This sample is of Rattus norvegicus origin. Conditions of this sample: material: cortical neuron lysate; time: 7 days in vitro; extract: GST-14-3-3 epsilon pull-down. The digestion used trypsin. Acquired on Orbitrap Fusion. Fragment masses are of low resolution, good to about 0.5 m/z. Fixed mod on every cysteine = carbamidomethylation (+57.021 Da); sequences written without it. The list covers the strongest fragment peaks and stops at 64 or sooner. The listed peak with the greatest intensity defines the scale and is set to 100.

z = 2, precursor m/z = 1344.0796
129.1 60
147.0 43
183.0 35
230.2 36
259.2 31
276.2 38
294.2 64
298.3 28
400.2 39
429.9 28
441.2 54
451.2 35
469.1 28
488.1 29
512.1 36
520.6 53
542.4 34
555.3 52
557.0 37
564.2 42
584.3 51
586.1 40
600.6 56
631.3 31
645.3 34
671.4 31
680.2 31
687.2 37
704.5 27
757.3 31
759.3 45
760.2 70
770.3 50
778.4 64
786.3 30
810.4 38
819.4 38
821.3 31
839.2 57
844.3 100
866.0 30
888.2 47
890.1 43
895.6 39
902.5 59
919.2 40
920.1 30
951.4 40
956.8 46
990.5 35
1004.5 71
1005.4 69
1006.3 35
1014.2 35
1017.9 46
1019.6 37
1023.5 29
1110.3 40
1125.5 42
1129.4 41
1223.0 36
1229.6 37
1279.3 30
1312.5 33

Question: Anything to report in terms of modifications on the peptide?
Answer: Yes. To report: oxidation on M5.

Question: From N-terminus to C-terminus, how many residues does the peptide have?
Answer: The peptide has 23 residues.

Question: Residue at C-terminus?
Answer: K (lysine).

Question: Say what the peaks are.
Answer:
  147.0 y1 +K
  294.2 y2 +F
  441.2 y3 +F
  555.3 y4 +N
  757.3 y6 +SD
  844.3 y7 +S
  1004.5 y8 +C
  770.3 y13++
  1019.6 b9
  129.1 y1-H2O
  276.2 y2-H2O
  759.3 b7-H2O

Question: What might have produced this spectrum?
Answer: KIGSM[Oxidation]DELEEGESYVCSSDNFFK
Chance of being right: 99%

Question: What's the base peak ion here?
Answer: At m/z 844.3: y7, corresponding to the last 7 residues (SSDNFFK), charge 1+.

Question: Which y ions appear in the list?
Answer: y1, y2, y3, y4, y6, y7, y8 and y13.

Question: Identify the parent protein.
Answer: Neuronal migration protein doublecortin (Dcx, Q9ESI7), residues 112 to 134.

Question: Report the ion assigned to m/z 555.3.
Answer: Ion y4 is the peak at m/z 555.3: the last 4 residues (NFFK), charge 1+.